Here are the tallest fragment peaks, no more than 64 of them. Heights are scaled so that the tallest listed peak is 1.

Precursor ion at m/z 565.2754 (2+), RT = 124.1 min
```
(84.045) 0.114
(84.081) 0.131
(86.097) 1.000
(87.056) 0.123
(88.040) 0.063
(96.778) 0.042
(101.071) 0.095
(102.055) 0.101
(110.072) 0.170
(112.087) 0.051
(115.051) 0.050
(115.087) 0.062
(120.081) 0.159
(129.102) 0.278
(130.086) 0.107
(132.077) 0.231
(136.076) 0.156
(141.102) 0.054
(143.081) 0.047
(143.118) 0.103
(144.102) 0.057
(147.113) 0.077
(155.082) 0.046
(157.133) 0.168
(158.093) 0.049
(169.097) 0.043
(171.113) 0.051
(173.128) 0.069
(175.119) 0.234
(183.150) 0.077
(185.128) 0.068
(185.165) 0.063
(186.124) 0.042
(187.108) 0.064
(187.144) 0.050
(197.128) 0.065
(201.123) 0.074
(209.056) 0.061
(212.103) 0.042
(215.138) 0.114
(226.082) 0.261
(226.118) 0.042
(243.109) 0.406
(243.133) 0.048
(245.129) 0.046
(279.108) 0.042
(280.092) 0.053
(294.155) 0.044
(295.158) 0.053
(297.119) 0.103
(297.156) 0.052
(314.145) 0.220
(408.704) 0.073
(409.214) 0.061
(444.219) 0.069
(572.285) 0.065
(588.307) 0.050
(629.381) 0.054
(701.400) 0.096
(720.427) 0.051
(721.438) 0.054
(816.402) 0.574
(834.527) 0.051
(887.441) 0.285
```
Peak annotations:
y1	175.119
y3	409.214
y4	572.285
y6	816.402
y6(2+)	408.704
y7	887.441
y7(2+)	444.219
b2	243.109
b3	314.145
y1-17	158.093
y2-17	245.129
b2-17	226.082
b3-17	297.119
a1	87.056
int QAP	297.156
immonium Q-17	84.045
immonium Q	101.071
immonium R-17	112.087
immonium F	120.081
immonium Y	136.076
Peptide: NQAPFYFSR (0.99)
Modifications: none; Error: +0.9 ppm; Bonds covered: 5 of 8; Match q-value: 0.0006

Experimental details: Sample details: organism: Synechococcus; treatment: cyanophage infection. Enzyme used for proteolysis: trypsin. Fragment spectra were generated by HCD and measured on Q Exactive.